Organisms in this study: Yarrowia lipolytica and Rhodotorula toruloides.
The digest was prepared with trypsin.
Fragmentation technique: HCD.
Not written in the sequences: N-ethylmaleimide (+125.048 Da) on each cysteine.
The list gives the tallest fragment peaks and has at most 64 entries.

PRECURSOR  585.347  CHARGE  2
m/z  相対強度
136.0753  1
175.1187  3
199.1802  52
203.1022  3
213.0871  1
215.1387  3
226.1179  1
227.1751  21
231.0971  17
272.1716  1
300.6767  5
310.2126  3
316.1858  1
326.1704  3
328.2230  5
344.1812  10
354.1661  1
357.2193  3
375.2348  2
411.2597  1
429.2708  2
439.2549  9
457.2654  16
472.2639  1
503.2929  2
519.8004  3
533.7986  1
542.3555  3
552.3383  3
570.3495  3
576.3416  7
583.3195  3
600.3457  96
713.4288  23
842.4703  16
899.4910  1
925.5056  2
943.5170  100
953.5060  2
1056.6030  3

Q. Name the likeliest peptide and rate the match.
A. LITEIPQSLR
Confidence in the match: 0.99

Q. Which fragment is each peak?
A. {"175.1187": "y1", "199.1802": "a2", "203.1022": "int TE-CO", "213.0871": "int TE-H2O", "215.1387": "int IT", "226.1179": "int PQ", "227.1751": "b2", "231.0971": "int TE", "300.6767": "y5^2", "310.2126": "b3-H2O", "326.1704": "int ITE-H2O", "328.2230": "b3", "344.1812": "int ITE", "357.2193": "y6^2", "375.2348": "y3", "429.2708": "a4", "439.2549": "b4-H2O", "457.2654": "b4", "472.2639": "y8^2", "503.2929": "y4", "519.8004": "y9-H2O^2", "542.3555": "a5", "552.3383": "b5-H2O", "570.3495": "b5", "576.3416": "parent-H2O^2", "583.3195": "y5-NH3", "600.3457": "y5", "713.4288": "y6", "842.4703": "y7", "925.5056": "y8-H2O", "943.5170": "y8", "1056.6030": "y9"}

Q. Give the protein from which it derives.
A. BY PROTMAP: gi|342320572|gb|EGU12512.1| putative Ran GTPase activator [Rhodotorula glutinis ATCC 204091] (FGENESH: predicted gene_7.25, A0A0K3CDJ9, Rhodotorula toruloides), residues 73 to 82 (other genes whose proteins hold it: 3).